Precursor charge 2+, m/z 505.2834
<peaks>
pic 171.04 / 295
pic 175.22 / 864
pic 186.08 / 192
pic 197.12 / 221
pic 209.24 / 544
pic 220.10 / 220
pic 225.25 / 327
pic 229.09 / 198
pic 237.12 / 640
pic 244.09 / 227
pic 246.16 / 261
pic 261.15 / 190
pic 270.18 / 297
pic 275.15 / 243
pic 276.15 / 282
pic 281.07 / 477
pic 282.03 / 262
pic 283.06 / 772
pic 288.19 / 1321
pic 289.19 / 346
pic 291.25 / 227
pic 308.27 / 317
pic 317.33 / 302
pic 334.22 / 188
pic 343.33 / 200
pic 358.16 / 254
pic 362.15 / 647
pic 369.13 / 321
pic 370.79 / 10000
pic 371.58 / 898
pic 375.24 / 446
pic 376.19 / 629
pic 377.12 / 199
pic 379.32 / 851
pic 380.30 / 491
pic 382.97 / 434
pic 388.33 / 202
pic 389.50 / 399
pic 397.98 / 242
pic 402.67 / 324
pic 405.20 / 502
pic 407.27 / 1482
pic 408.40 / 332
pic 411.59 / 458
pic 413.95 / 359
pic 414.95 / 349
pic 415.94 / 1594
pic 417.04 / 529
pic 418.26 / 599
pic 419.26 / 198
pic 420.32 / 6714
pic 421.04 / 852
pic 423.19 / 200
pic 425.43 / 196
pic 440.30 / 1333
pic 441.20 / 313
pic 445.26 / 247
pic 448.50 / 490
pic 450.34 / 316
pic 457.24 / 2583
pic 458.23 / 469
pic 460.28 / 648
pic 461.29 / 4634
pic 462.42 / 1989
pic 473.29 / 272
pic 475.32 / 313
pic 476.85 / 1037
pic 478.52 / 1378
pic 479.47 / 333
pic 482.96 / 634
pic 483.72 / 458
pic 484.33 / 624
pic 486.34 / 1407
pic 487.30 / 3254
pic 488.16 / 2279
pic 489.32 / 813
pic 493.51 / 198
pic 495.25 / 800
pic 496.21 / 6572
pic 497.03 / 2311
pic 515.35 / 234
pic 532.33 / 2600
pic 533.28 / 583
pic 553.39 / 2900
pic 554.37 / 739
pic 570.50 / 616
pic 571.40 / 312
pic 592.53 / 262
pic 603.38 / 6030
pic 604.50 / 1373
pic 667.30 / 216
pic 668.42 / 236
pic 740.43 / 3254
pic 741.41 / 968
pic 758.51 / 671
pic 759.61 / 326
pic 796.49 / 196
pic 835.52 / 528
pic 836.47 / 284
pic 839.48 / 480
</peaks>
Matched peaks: 175.22 -> y1+; 246.16 -> y2+; 270.18 -> b3+; 317.33 -> y3+; 370.79 -> y7++; 379.32 -> a4+; 407.27 -> b4+; 408.40 -> b4+ isotope; 418.26 -> y4+; 419.26 -> y4+ isotope; 420.32 -> y8++; 460.28 -> b5-H2O+; 476.85 -> y9++; 496.21 -> prec-H2O++; 515.35 -> y5-NH3+; 532.33 -> y5+; 533.28 -> y5+ isotope; 603.38 -> y6+; 604.50 -> y6+ isotope; 740.43 -> y7+; 741.41 -> y7+ isotope; 835.52 -> b9+; 836.47 -> b9+ isotope; 839.48 -> y8+
Candidate: GIVHANTAAR, probability 99%
Mods: none
Matched intensity: 47%
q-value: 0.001
Source protein: Small ribosomal subunit protein bS20 (rpsT, A0A1E7Z068)
Protein's organism: Acidithiobacillus caldus
Observed mass: 1008.552 Da
Residues whose order the peaks leave open: none

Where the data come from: Origin (species): Acidithiobacillus caldus. Recorded for this sample: strain: DSM 8584; genome: GCF_000175575.2; setting: axenic continuous culture, 38 °C; medium: Mackintosh basal salt medium with 5 mM potassium tetrathionate, pH 2.0. Digestion of the proteins employed trypsin. Acquisition: CID on LTQ Orbitrap Elite. Expect fragment mass errors of up to 0.5 m/z.